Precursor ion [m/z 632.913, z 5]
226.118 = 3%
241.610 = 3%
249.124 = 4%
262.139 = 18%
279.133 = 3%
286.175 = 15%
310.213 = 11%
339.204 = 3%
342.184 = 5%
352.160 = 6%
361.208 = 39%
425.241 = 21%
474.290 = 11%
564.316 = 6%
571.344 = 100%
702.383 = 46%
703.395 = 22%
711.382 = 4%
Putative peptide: VLVDHFGYTTDGKHEQDMVNGIMPIVDK with an M+2 precursor
Probability correct: 85%
Chemical formula: C139H216N36O44S2
Theoretical neutral mass: 3157.5213 Da
Backbone bonds with an ion: 7 of 27
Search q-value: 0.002
Order taken from the database: V1-H5, G7-I22, D27-K28
Annotation: [(262.139, "y2+"), (286.175, "y5++"), (310.213, "internal PIV"), (342.184, "internal IMP"), (352.160, "internal VDH"), (361.208, "y3+"), (425.241, "internal PIVD"), (474.290, "y4+"), (564.316, "b5+"), (571.344, "y5+"), (702.383, "y6+"), (711.382, "b6+")]

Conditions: The digestion used trypsin. The experiment used Q Exactive Plus as its mass spectrometer.